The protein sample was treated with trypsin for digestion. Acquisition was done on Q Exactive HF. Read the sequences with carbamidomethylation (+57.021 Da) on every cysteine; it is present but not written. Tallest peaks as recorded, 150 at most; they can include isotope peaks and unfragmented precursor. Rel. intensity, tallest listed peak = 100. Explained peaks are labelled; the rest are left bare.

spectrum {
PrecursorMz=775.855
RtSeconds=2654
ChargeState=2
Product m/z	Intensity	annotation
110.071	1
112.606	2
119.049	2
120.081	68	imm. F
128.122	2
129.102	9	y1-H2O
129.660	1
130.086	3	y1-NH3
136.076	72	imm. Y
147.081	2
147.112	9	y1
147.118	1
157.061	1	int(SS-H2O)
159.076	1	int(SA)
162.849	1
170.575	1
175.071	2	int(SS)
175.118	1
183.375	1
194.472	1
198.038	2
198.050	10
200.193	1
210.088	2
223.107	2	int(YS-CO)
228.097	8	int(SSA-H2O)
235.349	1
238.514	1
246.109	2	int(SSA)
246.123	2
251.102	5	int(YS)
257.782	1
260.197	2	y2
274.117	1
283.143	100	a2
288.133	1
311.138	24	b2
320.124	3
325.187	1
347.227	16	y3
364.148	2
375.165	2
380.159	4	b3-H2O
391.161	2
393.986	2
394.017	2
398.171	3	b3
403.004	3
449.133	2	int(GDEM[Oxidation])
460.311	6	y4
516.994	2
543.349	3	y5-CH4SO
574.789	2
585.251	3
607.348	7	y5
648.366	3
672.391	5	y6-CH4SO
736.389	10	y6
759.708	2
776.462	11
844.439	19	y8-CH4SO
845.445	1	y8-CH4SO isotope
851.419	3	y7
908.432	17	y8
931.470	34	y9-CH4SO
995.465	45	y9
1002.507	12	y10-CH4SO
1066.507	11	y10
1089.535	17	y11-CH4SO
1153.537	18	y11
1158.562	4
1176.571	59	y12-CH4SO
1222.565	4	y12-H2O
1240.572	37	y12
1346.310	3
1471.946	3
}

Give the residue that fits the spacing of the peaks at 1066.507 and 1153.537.
For a gap of 87.030, the match is serine (S), with residue mass 87.032.

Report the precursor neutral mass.
(m/z − 1.00728) × 2 = 1549.695 Da.

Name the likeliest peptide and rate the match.
FYSSASGDEM[Oxidation]ISLK
Conf.: very high

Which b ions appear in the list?
b2 and b3.

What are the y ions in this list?
y1, y2, y3, y4, y5, y6, y7, y8, y9, y10, y11 and y12.

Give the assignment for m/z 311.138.
Peak m/z 311.138 -> b2: the first 2 residues (FY), charge 1+.